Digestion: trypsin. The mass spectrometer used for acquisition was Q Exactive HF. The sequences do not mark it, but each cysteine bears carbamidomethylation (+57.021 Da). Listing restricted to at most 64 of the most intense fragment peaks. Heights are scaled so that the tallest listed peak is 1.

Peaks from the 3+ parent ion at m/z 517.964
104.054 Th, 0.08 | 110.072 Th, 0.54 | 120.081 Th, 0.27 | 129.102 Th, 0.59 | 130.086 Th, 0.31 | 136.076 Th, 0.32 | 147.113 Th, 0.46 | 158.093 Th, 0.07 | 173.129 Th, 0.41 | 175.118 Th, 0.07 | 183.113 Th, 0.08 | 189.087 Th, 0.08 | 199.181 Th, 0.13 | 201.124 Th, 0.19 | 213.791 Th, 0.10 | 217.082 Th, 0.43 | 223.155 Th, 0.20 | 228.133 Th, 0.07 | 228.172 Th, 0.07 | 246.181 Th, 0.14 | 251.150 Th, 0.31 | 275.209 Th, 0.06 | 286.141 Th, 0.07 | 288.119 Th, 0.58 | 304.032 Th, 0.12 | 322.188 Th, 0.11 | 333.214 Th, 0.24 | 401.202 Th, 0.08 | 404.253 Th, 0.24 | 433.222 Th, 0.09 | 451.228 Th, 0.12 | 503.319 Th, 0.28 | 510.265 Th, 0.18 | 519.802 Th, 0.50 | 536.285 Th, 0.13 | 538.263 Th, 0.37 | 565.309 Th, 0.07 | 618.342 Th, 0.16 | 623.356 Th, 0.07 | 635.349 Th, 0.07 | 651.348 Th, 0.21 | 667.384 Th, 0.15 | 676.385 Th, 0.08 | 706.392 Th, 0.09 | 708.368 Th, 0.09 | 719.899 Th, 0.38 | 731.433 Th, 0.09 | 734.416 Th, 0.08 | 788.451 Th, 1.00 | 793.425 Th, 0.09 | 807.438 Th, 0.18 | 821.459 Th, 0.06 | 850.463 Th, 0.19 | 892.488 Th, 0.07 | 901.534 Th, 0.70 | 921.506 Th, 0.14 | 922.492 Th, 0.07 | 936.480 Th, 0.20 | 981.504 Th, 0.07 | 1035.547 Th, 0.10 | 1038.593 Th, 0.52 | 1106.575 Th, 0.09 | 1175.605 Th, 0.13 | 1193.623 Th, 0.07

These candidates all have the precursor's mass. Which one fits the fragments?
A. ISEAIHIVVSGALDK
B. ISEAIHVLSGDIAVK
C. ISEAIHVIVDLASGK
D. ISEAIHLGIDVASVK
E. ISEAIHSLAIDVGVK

Choose D, ISEAIHLGIDVASVK.

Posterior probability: 99%
Annotated peaks: y1 +K (147.11); y2 +V (246.18); y3 +S (333.21); y4 +A (404.25); y5 +V (503.32); y6 +D (618.34); y7 +I (731.43); y8 +G (788.45); y9 +L (901.53); y10 +H (1038.59); y10(2+) (519.80); y13(2+) +EAI (676.39); y14(2+) +S (719.90); b2 +IS (201.12); b4 +EA (401.20); b6 +IH (651.35); b8 +LG (821.46); y1-H2O (129.10); y1-NH3 (130.09); y2-H2O (228.17); y13-H2O(2+) (667.38); b2-H2O (183.11); a2 (173.13); a6 (623.36); int(SE-CO) (189.09); int(SE) (217.08); int(IH-CO) (223.16); int(IH) (251.15); int(GID) (286.14); int(SEA) (288.12); int(AIH) (322.19); int(EAIH) (451.23); imm H (110.07)